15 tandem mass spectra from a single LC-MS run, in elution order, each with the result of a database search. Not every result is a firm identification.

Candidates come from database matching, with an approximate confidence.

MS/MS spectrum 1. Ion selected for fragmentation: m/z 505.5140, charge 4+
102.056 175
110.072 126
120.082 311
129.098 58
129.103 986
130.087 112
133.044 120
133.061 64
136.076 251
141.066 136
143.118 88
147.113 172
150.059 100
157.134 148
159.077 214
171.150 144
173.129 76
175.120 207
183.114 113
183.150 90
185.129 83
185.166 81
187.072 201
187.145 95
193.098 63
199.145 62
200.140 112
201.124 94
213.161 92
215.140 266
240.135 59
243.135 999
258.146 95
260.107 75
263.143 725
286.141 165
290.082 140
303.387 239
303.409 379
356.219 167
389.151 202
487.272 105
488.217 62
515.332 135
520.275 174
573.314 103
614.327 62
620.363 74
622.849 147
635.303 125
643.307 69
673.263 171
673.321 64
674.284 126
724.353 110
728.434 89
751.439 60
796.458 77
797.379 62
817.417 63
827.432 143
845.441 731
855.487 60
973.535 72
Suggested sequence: GEVVC(cam)EVVTAKPLDASQSK picked at isotope +2
Chance of being right: 0.99
Runners-up: -
Ions assigned: 147.113 y1, 520.275 y5, 635.303 y6, 845.441 y8, 973.535 y9, 487.272 y9²⁺, 573.314 y11²⁺, 622.849 y12²⁺, 187.072 b2, 286.141 b3, 674.284 b6, 129.103 y1-H2O, 130.087 y1-NH3, 827.432 y8-H2O, 159.077 a2, 258.146 a3, 389.151 VC(cam)E internal, 488.217 EVVC(cam) internal, 102.056 imm. E, 133.044 imm. C(cam)

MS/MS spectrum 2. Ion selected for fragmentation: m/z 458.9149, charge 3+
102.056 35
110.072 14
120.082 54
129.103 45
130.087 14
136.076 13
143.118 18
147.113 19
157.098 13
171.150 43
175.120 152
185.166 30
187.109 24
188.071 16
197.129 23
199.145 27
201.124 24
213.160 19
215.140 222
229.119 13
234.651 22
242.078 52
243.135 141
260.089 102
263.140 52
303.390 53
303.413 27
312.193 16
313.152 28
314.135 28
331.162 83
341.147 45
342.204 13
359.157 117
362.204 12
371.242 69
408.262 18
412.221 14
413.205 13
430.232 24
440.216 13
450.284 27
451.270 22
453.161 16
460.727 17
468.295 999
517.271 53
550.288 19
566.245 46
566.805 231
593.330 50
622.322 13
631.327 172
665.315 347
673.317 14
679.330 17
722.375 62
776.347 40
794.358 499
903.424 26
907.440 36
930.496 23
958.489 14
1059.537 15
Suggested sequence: IEVISVEDPPVR and a sodium ion in place of a proton (+21.982 Da), position not fixed by the fragments
Chance of being right: 0.90
Runners-up: -
Ions assigned: 175.120 y1, 371.242 y3, 468.295 y4, 234.651 y4²⁺, 460.727 y8²⁺, 517.271 y9²⁺, 566.805 y10²⁺, 631.327 y11²⁺, 243.135 b2, 342.204 b3, 907.440 b8, 450.284 y4-H2O, 451.270 y4-NH3, 903.424 y8-NH3, 622.322 y11-H2O²⁺, 215.140 a2, 185.166 VI-CO internal, 187.109 SV internal, 197.129 PV internal, 201.124 IS internal, 213.160 VI internal, 229.119 EV internal, 453.161 SVE(na)D internal, 102.056 imm. E

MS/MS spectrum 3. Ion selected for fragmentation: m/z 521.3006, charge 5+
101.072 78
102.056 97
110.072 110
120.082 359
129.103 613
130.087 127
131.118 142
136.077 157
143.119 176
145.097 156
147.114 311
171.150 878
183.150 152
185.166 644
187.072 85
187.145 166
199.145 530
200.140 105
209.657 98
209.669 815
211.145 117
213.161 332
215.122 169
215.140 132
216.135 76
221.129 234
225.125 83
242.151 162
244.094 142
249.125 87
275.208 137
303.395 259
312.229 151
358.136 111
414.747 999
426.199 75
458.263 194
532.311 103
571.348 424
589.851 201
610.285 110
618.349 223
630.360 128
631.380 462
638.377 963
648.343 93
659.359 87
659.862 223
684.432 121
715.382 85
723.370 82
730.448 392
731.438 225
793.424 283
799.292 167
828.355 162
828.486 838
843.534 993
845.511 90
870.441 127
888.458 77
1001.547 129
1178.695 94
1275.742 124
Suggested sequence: SKEIIITAGGENIPPVHIENTIKK picked at isotope +1
Chance of being right: 0.85
Runners-up: -
Ions assigned: 147.114 y1, 275.208 y2, 845.511 y7, 1178.695 y10, 589.851 y10²⁺, 1275.742 y11, 638.377 y11²⁺, 216.135 b2, 458.263 b4, 571.348 b5, 684.432 b6, 129.103 y1-H2O, 130.087 y1-NH3, 828.486 y7-NH3, 414.747 y7-NH3²⁺, 244.094 GGE internal, 358.136 GGEN internal, 102.056 imm. E, 110.072 imm. H

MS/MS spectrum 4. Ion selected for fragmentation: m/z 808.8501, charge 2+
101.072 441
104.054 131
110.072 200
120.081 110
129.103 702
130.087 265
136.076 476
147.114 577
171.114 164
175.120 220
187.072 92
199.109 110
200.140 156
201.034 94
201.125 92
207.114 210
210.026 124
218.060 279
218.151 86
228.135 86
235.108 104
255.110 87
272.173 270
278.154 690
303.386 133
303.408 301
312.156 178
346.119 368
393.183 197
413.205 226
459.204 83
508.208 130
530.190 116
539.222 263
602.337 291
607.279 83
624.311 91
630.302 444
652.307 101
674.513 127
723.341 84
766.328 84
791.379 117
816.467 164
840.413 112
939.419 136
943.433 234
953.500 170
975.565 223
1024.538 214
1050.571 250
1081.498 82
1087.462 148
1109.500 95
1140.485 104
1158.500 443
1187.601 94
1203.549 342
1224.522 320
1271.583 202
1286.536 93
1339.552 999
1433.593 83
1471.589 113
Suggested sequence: GC(cam)QIAEESLVDDMK plus a sodium ion in place of a proton (+21.982 Da), site not determined
Chance of being right: 0.90
Runners-up: -
Ions assigned: 147.114 y1, 278.154 y2, 393.183 y3, 508.208 y4, 607.279 y5, 1087.462 y9, 1158.500 y10, 1271.583 y11, 218.060 b2, 346.119 b3, 459.204 b4, 1109.500 b10, 1224.522 b11, 1339.552 b12, 129.103 y1-H2O, 130.087 y1-NH3, 1140.485 y10-H2O, 1081.498 a10, 101.072 imm. Q, 104.054 imm. M

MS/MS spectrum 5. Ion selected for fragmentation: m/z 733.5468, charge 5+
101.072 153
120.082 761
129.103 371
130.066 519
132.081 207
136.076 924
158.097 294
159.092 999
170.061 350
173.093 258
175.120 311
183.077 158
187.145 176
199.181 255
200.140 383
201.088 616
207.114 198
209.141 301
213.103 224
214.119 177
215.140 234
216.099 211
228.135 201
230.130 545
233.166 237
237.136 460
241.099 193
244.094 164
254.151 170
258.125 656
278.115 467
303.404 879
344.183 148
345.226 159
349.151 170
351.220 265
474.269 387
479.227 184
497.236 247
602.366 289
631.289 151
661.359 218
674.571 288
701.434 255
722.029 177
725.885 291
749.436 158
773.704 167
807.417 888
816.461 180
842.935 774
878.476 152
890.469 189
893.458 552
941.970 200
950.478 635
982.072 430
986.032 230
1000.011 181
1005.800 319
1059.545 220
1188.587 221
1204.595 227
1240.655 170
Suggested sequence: WAYNLSGFNQYGLHRDDC(cam)LYENEDVKEAVR picked at isotope +2
Chance of being right: 0.85
Runners-up: -
Ions assigned: 175.120 y1, 345.226 y3, 474.269 y4, 602.366 y5, 701.434 y6, 351.220 y6²⁺, 816.461 y7, 1059.545 y9, 1188.587 y10, 258.125 b2, 631.289 b5-NH3, 230.130 a2, 349.151 AYN internal, 101.072 imm. Q, 120.082 imm. F, 136.076 imm. Y, 159.092 imm. W

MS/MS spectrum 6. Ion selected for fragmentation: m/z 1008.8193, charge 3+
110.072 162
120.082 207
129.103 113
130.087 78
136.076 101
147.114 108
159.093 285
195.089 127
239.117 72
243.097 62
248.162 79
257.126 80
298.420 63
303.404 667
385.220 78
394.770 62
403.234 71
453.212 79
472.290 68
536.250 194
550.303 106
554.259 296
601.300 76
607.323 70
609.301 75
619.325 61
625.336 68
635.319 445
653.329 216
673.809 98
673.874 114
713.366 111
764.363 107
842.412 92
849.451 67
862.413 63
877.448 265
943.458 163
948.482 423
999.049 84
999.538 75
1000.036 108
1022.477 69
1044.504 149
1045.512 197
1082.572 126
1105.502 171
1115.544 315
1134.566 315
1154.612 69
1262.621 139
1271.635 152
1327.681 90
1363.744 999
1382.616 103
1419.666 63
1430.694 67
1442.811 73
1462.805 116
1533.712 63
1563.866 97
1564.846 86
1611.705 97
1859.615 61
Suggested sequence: SRIDEYLAWQQTNM(ox)GVATTEYFQQK picked at isotope +1
Chance of being right: 0.95
Runners-up: -
Ions assigned: 147.114 y1, 403.234 y3, 550.303 y4, 713.366 y5, 842.412 y6, 943.458 y7, 1044.504 y8, 1115.544 y9, 1271.635 y11, 601.300 b5, 764.363 b6, 877.448 b7, 948.482 b8, 1134.566 b9, 1262.621 b10, 129.103 y1-H2O, 130.087 y1-NH3, 385.220 y3-H2O, 849.451 a7, 120.082 imm. F, 136.076 imm. Y, 159.093 imm. W, 1045.512 y8 isotope

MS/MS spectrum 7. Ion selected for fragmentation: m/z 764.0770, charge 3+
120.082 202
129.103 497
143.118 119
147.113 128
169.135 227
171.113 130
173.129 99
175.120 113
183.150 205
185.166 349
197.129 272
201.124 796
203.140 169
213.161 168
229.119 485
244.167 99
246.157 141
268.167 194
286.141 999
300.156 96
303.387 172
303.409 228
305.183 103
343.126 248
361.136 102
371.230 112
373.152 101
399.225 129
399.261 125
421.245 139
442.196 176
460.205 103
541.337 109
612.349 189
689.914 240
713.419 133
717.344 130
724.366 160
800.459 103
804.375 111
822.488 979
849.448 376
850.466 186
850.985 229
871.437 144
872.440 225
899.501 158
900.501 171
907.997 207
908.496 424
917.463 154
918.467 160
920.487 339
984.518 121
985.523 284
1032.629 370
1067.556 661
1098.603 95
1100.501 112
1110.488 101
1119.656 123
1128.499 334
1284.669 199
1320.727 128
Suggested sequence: DLGLASGVAN(deam)ASNSPIPLGSLAHK
Chance of being right: 0.65
Runners-up: DLGLASGVANASN(deam)SPIPLGSLAHK - 0.05
The doubt is over which residue is modified.
Ions assigned, assuming the first: 147.113 y1, 612.349 y6, 822.488 y8, 1032.629 y10, 1119.656 y11, 1320.727 y13, 229.119 b2, 286.141 b3, 399.225 b4, 129.103 y1-H2O, 201.124 a2, 371.230 a4, 268.167 PLG internal

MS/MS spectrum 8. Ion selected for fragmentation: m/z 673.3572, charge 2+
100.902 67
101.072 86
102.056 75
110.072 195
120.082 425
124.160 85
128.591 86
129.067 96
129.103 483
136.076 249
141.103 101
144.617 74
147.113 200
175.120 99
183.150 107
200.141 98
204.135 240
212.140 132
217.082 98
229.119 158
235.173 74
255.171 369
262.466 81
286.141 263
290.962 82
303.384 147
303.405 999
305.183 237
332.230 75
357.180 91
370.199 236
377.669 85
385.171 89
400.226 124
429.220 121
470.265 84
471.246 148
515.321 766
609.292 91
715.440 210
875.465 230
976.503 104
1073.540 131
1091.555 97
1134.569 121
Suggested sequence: (fo)-ILDTC(cam)SLPLTGK
Chance of being right: 0.85
Runners-up: -
Ions assigned: 147.113 y1, 204.135 y2, 305.183 y3, 515.321 y5, 715.440 y7, 875.465 y8, 1091.555 y10, 255.171 b2, 370.199 b3, 471.246 b4, 129.103 y1-H2O, 1073.540 y10-H2O

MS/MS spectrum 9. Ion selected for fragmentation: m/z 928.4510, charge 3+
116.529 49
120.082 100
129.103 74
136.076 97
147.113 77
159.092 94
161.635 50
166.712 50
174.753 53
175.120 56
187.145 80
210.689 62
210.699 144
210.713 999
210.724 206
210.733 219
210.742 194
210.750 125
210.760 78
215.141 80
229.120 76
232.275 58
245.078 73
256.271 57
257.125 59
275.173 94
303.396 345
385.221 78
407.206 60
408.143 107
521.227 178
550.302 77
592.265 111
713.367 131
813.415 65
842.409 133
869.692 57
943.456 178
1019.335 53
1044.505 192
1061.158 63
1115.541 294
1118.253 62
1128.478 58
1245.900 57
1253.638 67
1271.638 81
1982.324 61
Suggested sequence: IDEYLAWQQTNM(ox)GVATTEYFQQK picked at isotope +3
Chance of being right: 0.65
Runners-up: IDEYLAW(ox)QQTNMGVATTEYFQQK picked at isotope +3 - 0.20
The doubt is over which residue is modified.
Ions assigned, assuming the first: 147.113 y1, 275.173 y2, 550.302 y4, 713.367 y5, 842.409 y6, 943.456 y7, 1044.505 y8, 1115.541 y9, 1271.638 y11, 229.120 b2, 521.227 b4, 129.103 y1-H2O, 385.221 y3-H2O, 408.143 DEY internal, 120.082 imm. F, 136.076 imm. Y, 159.092 imm. W

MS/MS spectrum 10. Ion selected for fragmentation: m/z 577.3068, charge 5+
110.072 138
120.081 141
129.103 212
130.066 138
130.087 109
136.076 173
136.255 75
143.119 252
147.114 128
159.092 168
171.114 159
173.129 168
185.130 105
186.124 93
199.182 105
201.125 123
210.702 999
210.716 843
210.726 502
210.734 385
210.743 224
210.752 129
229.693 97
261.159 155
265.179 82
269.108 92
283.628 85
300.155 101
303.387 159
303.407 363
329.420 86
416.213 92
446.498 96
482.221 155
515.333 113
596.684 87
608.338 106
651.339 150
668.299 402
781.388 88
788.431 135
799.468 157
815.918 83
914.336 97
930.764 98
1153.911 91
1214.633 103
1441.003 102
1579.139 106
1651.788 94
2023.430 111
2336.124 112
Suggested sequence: HMVNWITTNVLASISPQQEKETLNK picked at isotope +1
Chance of being right: 0.85
Runners-up: -
Ions assigned: 147.114 y1, 261.159 y2, 1214.633 y10, 651.339 y11²⁺, 269.108 b2, 482.221 b4, 668.299 b5, 781.388 b6, 129.103 y1-H2O, 130.087 y1-NH3, 110.072 imm. H, 159.092 imm. W

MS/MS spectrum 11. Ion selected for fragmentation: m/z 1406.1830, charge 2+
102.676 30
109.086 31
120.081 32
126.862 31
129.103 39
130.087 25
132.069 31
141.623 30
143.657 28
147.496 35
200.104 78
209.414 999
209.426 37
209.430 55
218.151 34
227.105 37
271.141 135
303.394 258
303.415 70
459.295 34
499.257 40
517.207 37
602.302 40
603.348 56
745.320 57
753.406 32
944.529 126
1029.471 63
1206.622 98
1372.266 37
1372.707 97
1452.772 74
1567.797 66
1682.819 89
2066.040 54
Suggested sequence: AQAMDLDGNLVDDFVFDRGQGSGALAK picked at isotope +1
Chance of being right: 0.99
Runners-up: -
Ions assigned: 218.151 y2, 459.295 y5, 603.348 y7, 944.529 y10, 1206.622 y12, 1452.772 y14, 1567.797 y15, 1682.819 y16, 2066.040 y20, 200.104 b2, 271.141 b3, 517.207 b5, 745.320 b7, 1029.471 b10, 129.103 y1-H2O, 130.087 y1-NH3, 120.081 imm. F

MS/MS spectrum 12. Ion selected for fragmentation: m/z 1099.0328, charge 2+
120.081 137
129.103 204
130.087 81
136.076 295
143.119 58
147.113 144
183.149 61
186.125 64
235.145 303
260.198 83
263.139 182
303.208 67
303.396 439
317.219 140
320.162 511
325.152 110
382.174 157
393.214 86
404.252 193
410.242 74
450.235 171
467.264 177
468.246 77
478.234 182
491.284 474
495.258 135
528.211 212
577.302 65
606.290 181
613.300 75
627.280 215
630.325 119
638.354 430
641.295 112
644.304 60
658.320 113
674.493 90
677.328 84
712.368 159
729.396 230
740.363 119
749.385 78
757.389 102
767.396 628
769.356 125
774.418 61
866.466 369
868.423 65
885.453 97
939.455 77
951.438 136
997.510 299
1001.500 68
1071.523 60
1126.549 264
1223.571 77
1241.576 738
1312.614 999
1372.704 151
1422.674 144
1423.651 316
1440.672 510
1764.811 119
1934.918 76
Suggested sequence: VYGLN(-nh3)NIQADEMVEFSSGLK
Chance of being right: 0.35
Runners-up: VYGLNN(-nh3)IQADEMVEFSSGLK - 0.35
The doubt is over which residue is modified.
Ions assigned, assuming the first: 147.113 y1, 260.198 y2, 317.219 y3, 404.252 y4, 491.284 y5, 638.354 y6, 767.396 y7, 866.466 y8, 997.510 y9, 1126.549 y10, 1241.576 y11, 1312.614 y12, 1440.672 y13, 1764.811 y16, 939.455 y17²⁺, 1934.918 y18, 263.139 b2, 320.162 b3, 644.304 b6, 757.389 b7, 885.453 b8, 1071.523 b10, 129.103 y1-H2O, 130.087 y1-NH3, 749.385 y7-H2O, 1223.571 y11-H2O, 1422.674 y13-H2O, 1423.651 y13-NH3, 627.280 b6-NH3, 740.363 b7-NH3, 868.423 b8-NH3, 235.145 a2, 729.396 a7, 325.152 LN(-nh3)N internal, 382.174 GLN(-nh3)N internal, 120.081 imm. F, 136.076 imm. Y

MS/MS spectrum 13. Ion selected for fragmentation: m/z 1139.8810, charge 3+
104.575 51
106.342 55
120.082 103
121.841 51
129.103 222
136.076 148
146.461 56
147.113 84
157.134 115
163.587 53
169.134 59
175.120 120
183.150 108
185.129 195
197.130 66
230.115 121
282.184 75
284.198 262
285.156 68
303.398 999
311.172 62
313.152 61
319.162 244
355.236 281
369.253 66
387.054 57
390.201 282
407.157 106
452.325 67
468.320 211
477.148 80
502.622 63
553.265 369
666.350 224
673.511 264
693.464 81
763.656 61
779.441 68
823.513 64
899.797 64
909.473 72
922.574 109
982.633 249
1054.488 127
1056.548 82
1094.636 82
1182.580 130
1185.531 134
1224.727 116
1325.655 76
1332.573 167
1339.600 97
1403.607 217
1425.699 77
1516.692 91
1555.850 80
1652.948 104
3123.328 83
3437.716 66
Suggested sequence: TQKPIIAAVN(deam)GYALGGGC(cam)ELAM(ox)MC(cam)DIIYAGDK
Chance of being right: 0.90
Runners-up: TQKPIIAAVN(deam)GYALGGGC(cam)ELAMM(ox)C(cam)DIIYAGDK - 0.05
The doubt is over which residue is modified.
Ions assigned, assuming the first: 147.113 y1, 319.162 y3, 390.201 y4, 553.265 y5, 666.350 y6, 779.441 y7, 1054.488 y9, 1185.531 y10, 1332.573 y11, 1403.607 y12, 1516.692 y13, 230.115 b2, 823.513 b8, 922.574 b9, 1094.636 b11, 1555.850 b16, 1182.580 b23²⁺, 129.103 y1-H2O, 285.156 LGGG internal, 355.236 IAAV internal, 369.253 IIAA internal, 407.157 N(deam)GYA internal, 452.325 KPII internal, 136.076 imm. Y

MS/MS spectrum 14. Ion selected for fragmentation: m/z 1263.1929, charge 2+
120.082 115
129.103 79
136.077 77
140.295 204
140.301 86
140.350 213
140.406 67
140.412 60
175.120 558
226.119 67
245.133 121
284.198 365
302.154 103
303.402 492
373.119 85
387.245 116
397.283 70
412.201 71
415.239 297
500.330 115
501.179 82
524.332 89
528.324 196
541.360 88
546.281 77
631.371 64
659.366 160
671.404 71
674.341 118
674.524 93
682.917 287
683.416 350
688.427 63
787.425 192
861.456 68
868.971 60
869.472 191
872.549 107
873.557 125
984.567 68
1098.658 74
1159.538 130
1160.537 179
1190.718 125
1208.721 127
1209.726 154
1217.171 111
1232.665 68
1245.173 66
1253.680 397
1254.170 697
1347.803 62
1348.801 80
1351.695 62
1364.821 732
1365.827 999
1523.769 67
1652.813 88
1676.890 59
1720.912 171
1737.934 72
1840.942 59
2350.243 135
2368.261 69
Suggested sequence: GILMLMQPC(cam)DHIIEIAFPLRR picked at isotope +2
Chance of being right: 0.90
Runners-up: -
Ions assigned: 175.120 y1, 541.360 y4, 688.427 y5, 872.549 y7, 1364.821 y11, 682.917 y11²⁺, 868.971 y14²⁺, 284.198 b3, 415.239 b4, 528.324 b5, 659.366 b6, 787.425 b7, 1159.538 b10, 524.332 y4-NH3, 671.404 y5-NH3, 984.567 y8-NH3, 1347.803 y11-NH3, 387.245 a4, 500.330 a5, 631.371 a6, 373.119 PC(cam)D internal, 501.179 QPC(cam)D internal, 120.082 imm. F, 683.416 y11²⁺ isotope, 869.472 y14²⁺ isotope, 873.557 y7 isotope, 1160.537 b10 isotope, 1348.801 y11-NH3 isotope, 1365.827 y11 isotope

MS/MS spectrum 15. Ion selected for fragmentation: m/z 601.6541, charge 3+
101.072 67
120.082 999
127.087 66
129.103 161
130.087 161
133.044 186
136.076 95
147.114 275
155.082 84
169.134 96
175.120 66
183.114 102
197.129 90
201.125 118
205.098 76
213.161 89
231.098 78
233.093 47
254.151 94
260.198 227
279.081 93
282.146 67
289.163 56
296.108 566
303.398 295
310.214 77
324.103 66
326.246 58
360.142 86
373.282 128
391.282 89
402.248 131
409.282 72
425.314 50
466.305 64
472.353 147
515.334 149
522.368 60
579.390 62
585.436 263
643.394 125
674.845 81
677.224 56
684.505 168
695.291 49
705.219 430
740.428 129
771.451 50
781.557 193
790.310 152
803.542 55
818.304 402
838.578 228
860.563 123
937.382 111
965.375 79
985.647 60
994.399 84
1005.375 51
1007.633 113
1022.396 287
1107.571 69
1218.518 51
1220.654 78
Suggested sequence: C(cam)YTEEIFGPVLVILK and a sodium ion in place of a proton (+21.982 Da), position not fixed by the fragments
Chance of being right: 0.90
Runners-up: -
Ions assigned: 147.114 y1, 260.198 y2, 373.282 y3, 472.353 y4, 585.436 y5, 684.505 y6, 781.557 y7, 391.282 y7²⁺, 838.578 y8, 985.647 y9, 740.428 y13²⁺, 324.103 b2, 705.219 b5, 818.304 b6, 965.375 b7, 1022.396 b8, 1218.518 b10, 129.103 y1-H2O, 130.087 y1-NH3, 133.044 a1, 296.108 a2, 677.224 a5, 790.310 a6, 937.382 a7, 994.399 a8, 127.087 GP-CO internal, 155.082 GP internal, 169.134 PV-CO internal, 197.129 PV internal, 205.098 FG internal, 213.161 VL internal, 231.098 TE internal, 254.151 GPV internal, 310.214 PVL internal, 326.246 LVI internal, 409.282 PVLV internal, 425.314 VLVI internal, 522.368 PVLVI internal, 120.082 imm. F, 136.076 imm. Y

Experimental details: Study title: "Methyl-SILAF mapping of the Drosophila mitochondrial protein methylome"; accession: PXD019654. Taxonomy: Drosophila melanogaster. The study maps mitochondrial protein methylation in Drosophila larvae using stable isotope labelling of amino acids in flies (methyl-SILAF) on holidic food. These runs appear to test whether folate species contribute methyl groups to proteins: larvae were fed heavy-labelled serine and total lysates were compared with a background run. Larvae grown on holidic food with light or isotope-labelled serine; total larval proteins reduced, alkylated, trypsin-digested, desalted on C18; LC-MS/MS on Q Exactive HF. The sample was digested using trypsin. Dissociation method: HCD.